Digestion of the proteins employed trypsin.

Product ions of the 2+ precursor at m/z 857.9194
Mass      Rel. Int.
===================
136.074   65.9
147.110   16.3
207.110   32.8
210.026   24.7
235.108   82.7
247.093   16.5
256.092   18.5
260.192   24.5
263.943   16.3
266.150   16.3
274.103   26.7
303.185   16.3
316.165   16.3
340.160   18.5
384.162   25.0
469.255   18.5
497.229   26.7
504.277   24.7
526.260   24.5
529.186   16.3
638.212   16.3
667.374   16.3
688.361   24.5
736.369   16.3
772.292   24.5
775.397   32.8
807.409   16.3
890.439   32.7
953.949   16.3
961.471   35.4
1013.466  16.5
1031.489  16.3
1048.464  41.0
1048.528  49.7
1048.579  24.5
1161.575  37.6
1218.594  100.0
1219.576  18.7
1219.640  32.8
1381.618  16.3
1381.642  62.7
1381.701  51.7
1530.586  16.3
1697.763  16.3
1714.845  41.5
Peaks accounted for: imm(Y) (136.07), y1 (147.11), a2 (207.11), b2 (235.11), internal SAD-18 (256.09), y2 (260.19), internal SAD (274.10), b3-18 (316.17), b7-18 (736.37), y7 (775.40), b8-18 (807.41), y9 (961.47), y11 (1161.58), y12 (1218.59), y13 (1381.64)
Top hit: YAVYGLSADNADSQLK
Confidence in the match: 0.99
PTMs: none
Monoisotopic mass: 1713.8210 Da
Mass error: +1.9 ppm
Cleavages seen: 8 of 15
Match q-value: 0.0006
Measured neutral mass: 1713.824 Da